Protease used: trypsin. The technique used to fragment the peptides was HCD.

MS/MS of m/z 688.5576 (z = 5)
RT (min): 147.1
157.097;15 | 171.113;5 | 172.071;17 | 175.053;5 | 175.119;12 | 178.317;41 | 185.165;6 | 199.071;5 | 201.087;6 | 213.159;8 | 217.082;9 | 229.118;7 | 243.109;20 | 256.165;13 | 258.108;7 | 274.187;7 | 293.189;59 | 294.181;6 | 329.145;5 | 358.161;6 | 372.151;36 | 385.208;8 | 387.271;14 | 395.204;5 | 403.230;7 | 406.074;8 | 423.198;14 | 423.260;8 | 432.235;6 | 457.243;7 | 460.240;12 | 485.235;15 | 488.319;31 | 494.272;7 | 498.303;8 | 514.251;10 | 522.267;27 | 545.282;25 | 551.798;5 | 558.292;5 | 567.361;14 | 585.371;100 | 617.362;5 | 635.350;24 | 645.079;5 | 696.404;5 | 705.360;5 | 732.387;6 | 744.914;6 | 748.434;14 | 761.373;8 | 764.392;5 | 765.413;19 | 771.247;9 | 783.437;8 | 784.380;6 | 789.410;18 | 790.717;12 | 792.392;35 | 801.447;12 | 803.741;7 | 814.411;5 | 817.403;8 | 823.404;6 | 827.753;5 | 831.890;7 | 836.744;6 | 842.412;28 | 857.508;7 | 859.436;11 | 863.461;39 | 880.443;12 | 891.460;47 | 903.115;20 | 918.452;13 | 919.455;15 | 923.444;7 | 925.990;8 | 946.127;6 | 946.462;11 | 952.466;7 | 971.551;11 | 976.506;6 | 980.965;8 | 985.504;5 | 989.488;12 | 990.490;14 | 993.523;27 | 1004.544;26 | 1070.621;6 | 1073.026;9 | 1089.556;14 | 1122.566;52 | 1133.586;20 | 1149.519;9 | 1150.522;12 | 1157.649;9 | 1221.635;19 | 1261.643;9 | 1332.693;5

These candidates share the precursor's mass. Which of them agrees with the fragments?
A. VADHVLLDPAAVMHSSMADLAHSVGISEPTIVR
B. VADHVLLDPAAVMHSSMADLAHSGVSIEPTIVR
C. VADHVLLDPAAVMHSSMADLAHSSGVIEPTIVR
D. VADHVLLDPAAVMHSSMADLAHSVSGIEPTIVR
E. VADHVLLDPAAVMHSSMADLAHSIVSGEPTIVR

It's A: VADHVLLDPAAVMHSSMADLAHSVGISEPTIVR. Matched b and y ions: 27 for A, 24 for B, 23 for C, 25 for D and 23 for E.

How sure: 99%
Labelled peaks: 585.371 = y5, 293.189 = y5 2+, 863.461 = b8, 488.319 = y4, 842.412 = b25 3+, 522.267 = b5, 635.350 = b6, 387.271 = y3, 423.198 = b4, 567.361 = y5-H2O, 748.434 = b7, 175.119 = y1, 801.447 = y7, 859.436 = y25 3+, 971.551 = y9, 1157.649 = y11, 1073.026 = b21 2+, 761.373 = b22 3+, 980.965 = b19 2+, 783.437 = y7-H2O, 274.187 = y2, 923.444 = b18 2+, 494.272 = a5, 823.404 = b24 3+, 432.235 = b8 2+, 976.506 = y19-H2O 2+, 1070.621 = y10, 171.113 = b2, 551.798 = b11 2+, 395.204 = a4, 1332.693 = b13, 985.504 = y19 2+, 696.404 = y6-H2O
Probably mixed in: ASASLVISALC(+57.02)AEGDTLIDR, charge 3, m/z 688.02; its peaks: 403.230 = y3, 617.362 = y5, 732.387 = y6, 789.410 = y7, 918.452 = y8, 989.488 = y9, 1149.519 = y10